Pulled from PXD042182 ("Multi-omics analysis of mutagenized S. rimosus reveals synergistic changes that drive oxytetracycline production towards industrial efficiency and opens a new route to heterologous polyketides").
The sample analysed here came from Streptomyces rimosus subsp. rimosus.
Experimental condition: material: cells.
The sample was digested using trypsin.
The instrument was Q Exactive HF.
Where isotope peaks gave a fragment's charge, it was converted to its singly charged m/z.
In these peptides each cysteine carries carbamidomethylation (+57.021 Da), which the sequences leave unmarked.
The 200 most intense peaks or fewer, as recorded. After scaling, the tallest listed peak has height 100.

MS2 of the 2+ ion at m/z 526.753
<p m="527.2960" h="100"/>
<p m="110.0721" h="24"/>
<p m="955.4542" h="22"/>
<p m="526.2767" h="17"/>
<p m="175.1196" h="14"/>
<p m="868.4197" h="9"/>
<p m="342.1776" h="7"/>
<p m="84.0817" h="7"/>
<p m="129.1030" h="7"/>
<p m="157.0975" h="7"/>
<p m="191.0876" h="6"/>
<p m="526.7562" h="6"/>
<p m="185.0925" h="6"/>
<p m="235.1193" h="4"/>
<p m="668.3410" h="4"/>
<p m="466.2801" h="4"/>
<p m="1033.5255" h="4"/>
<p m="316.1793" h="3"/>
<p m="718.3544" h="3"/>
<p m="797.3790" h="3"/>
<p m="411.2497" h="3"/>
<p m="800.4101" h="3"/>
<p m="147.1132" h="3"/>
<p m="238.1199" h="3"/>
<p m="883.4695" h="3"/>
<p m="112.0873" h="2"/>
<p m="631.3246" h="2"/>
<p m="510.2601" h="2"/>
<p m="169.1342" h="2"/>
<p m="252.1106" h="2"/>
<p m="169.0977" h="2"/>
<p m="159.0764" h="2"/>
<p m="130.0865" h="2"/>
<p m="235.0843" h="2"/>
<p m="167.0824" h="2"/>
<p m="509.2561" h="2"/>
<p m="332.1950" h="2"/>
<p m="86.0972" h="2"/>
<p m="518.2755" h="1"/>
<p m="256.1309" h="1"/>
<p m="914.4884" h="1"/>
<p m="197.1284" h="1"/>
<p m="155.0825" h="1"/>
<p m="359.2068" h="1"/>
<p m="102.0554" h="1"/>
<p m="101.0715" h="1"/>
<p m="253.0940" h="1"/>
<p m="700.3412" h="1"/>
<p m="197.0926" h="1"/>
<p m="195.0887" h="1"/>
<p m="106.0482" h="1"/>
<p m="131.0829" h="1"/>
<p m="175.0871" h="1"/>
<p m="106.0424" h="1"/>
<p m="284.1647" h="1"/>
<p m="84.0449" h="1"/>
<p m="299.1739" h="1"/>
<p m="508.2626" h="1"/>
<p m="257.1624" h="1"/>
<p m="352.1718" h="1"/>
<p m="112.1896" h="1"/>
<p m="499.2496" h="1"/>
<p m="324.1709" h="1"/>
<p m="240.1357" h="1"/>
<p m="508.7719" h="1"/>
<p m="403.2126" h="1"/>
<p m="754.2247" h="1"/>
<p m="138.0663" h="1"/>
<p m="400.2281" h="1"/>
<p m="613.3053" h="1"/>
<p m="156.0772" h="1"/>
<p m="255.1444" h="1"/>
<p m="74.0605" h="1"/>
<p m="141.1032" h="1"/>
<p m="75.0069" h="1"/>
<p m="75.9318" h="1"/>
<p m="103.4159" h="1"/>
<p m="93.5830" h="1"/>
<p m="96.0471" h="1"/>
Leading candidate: PSAESDKYR
Estimated probability: 0.99
Also possible: n/a
Elemental formula: C44H69N13O17
Matched intensity: 27%
Protein: Bifunctional NAD(P)H-hydrate repair enzyme (nnr, A0ABY3Z4M9)
Position in protein: 223-231
Ions assigned: y8+ (955.45); y1+ (175.12); y7+ (868.42); immonium K-NH3 (84.08); a2+ (157.10); p++ (526.76); b2+ (185.09); y5+ (668.34); y3+ (466.28); y6+ (797.38); b3-H2O+ (238.12); immonium R-NH3 (112.09); b2-H2O+ (167.08); b3+ (256.13); immonium E (102.06); immonium E-H2O (84.04)